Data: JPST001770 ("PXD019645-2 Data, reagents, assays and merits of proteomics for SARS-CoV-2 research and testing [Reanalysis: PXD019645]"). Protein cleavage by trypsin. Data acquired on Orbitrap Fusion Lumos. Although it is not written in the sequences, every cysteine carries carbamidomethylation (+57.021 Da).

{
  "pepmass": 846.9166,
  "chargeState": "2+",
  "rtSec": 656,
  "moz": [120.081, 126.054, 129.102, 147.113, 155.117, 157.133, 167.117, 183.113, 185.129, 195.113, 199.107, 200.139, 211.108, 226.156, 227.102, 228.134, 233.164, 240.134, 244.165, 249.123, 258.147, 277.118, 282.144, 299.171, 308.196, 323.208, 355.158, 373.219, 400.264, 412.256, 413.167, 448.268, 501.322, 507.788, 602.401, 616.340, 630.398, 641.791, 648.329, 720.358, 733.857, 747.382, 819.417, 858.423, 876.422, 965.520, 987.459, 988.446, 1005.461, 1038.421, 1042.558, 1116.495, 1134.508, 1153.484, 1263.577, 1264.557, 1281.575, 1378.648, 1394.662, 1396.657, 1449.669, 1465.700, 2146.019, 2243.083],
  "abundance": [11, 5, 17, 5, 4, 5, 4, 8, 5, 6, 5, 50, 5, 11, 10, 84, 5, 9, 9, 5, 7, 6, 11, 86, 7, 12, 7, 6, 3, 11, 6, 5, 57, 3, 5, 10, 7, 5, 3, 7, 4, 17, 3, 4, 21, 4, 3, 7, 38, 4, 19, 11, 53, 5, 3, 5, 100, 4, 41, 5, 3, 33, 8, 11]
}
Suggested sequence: NLALFEEEMDTRPK
Probability: 0.99
Close rivals: none
Elemental formula: C73H117N19O25S
Calculated monoisotopic mass: 1691.8189 Da
Bond coverage: 11 of 13
Neutral mass: 1691.819 Da
Fragment matches: 120.08 imm(F) | 129.10 y1-18 | 147.11 y1 | 157.13 internal-LA-28 | 185.13 internal-LA | 200.14 a2 | 211.11 b2-17 | 226.16 y2-18 | 228.13 b2 | 244.17 y2 | 249.12 internal-FE-28 | 277.12 internal-FE | 282.14 b3-17 | 299.17 b3 | 400.26 y3 | 412.26 b4 | 616.34 y5 | 747.38 y6 | 876.42 y7 | 987.46 y8-18 | 988.45 y8-17 | 1005.46 y8 | 1116.50 y9-18 | 1134.51 y9 | 1263.58 y10-18 | 1264.56 y10-17 | 1281.58 y10 | 1394.66 y11 | 1449.67 b12 | 1465.70 y12